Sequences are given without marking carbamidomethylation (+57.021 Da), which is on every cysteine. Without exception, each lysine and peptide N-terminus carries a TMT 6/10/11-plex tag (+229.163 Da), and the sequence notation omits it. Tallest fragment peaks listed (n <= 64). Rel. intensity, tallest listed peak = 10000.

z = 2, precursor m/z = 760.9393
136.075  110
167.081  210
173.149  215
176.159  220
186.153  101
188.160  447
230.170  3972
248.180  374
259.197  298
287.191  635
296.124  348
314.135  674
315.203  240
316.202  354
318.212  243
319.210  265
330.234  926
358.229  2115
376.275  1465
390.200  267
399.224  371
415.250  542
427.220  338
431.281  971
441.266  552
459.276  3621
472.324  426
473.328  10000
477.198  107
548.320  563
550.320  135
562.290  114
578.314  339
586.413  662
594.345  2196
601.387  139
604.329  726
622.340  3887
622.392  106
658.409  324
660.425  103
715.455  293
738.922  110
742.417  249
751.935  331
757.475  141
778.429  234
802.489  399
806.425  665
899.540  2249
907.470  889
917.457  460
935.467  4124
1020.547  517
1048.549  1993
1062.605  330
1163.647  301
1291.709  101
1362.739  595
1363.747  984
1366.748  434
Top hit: GATYPSEIPK [99%]
Formula: C64[13C]8H115N13[15N]2O20
Calculated mass: 1519.8652 Da
Precursor mass error: -0.8 ppm
Intensity explained: 83%
Bond coverage: 9 of 9
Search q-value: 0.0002
From protein: LIM domain only protein 7 (LMO7, Q8WWI1)
Protein's organism: Homo sapiens
Measured neutral mass: 1519.864 Da
Residues whose order the peaks leave open: none
Explained peaks:
ion	m/z
immonium Y	136.08
whole tag	230.17
a1	259.20
b1	287.19
int(PSE-18)	296.12
int(PSE)	314.14
a2	330.23
b2	358.23
y1	376.28
int(PSEI)	427.22
a3	431.28
b3-18	441.27
b3	459.28
y2	473.33
int(YPSE)	477.20
y3	586.41
a4	594.35
b4-18	604.33
b4	622.34
y4	715.46
parent-18^2	751.94
a6	778.43
y5	802.49
b6	806.43
y6	899.54
a7	907.47
b7-18	917.46
b7	935.47
b8	1048.55
y7	1062.61
y8	1163.65

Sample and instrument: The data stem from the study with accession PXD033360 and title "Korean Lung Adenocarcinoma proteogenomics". Source organism: Homo sapiens. Enzyme used for proteolysis: trypsin. How were the spectra acquired? On Q Exactive, using HCD.